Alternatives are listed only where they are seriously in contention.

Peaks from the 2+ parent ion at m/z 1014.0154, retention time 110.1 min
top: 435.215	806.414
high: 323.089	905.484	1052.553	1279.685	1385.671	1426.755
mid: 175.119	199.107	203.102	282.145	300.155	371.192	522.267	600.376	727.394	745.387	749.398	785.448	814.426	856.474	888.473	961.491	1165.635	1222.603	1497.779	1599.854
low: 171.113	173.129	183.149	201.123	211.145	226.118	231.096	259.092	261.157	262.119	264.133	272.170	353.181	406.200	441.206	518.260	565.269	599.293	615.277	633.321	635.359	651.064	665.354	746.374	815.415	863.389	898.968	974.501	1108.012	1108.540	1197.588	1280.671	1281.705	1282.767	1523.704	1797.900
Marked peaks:
  261.157 y2+ +NK
  522.267 y4+ +NF
  635.359 y5+ +L
  749.398 y6+ +N
  806.414 y7+ +G
  905.484 y8+ +V
  1052.553 y9+ +F
  1165.635 y10+ +L
  1279.685 y11+ +N
  1426.755 y12+ +F
  1497.779 y13+ +A
  898.968 y16++ +PTT
  231.096 b2+ +TE
  888.473 y8-NH3+
  518.260 y9-NH3++
  203.102 a2+
  300.155 a3+
  371.192 internal-PTTA
Sequence: TEPTTAFNLFVGNLNFNK, probability 99%
PTMs: none | Monoisotopic mass: 2026.0160 Da | Error: +0.1 ppm | Share of listed intensity explained: 41% | Neutral mass: 2026.016 Da | Order not fixed by the main ion series: T1-E2, P3-T5, N15-F16, N17-K18

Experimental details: Sample source (organism): Homo sapiens. Fragmentation = HCD.